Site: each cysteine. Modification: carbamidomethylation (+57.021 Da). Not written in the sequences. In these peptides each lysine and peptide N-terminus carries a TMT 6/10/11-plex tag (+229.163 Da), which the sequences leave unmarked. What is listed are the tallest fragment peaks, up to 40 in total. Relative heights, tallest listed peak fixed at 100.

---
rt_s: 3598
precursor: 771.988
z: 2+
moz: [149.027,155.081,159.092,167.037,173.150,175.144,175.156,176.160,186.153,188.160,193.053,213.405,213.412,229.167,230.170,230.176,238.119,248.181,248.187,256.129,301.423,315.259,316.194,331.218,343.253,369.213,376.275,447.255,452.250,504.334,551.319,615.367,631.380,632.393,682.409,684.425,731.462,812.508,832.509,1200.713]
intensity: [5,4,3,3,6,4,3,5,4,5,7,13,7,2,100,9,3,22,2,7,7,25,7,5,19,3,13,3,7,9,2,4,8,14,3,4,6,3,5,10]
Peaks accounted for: y1 (376.275) | y2 (504.334) | y3 (632.393) | y4 (731.462) | y5 (832.509) | y9 (1200.713) | b1 (343.253) | b6 (812.508) | y3-17 (615.367) | a1 (315.259) | PGT-18 internal (238.119) | PGT internal (256.129) | PGTL internal (369.213) | cleaved tag (230.170)
Candidate sequences:
* LPGTLTVQQK (0.99)
Elemental formula: C64[13C]8H125N15[15N]2O19
Monoisotopic mass: 1541.9547 Da
Matched intensity: 60%
Bonds covered: 6 of 9
Stretches of unproven order: P2-L5

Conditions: Source organism: Mus musculus. Conditions of this sample: run type: fraction series; material: hippocampus; time: 12 months of age; extract: RIPA-insoluble fraction (8 M urea, 2% SDS); tmt mix: wild type and N40K transgenic; fraction: 29. enzyme=trypsin. Fragmentation by HCD; spectra measured on Q Exactive HF.